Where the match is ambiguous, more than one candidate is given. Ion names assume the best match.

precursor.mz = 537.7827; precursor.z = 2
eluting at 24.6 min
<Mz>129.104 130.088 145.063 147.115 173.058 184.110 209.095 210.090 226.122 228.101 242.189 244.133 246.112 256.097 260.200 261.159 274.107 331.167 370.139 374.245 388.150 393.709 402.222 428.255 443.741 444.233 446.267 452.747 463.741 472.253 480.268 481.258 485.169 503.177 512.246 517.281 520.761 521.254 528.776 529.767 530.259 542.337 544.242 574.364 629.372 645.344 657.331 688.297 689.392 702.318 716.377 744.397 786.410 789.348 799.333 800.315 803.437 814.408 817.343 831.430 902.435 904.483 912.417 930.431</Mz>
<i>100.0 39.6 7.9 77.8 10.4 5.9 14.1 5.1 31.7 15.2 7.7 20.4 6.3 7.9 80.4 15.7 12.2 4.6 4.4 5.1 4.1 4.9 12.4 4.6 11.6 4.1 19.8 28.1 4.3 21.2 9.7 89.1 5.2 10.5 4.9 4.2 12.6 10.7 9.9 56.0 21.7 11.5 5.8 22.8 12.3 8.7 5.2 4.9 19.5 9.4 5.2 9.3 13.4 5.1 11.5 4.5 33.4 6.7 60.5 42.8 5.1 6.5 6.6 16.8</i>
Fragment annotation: 147.12 (y1), 261.16 (y2), 374.25 (y3), 542.34 (y5), 629.37 (y6), 744.40 (y7), 831.43 (y8), 480.27 (y9++), 244.13 (b2), 331.17 (b3), 814.41 (b8), 129.10 (y1-H2O), 130.09 (y1-NH3), 428.26 (y4-NH3), 226.12 (b2-H2O), 786.41 (a8), 528.78 (prec-H2O++)
Candidate: DKSDSPALNK, 0.99
Mass error: +14.5 ppm
Explained intensity: 36%
Backbone bonds with an ion: 8 of 9
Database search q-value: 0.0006
Source protein: Small ribosomal subunit protein uS12 (rpsL, A0AAW9K7T0)
Species: Carnobacterium maltaromaticum
Residues the ladder does not order: P6-A7

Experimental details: Recorded for this sample: material: bacterial cells; medium: meat simulation medium; time: exponential growth phase. Digestion was done with trypsin. Peptides were fragmented with HCD and the spectra were recorded on Q Exactive HF-X.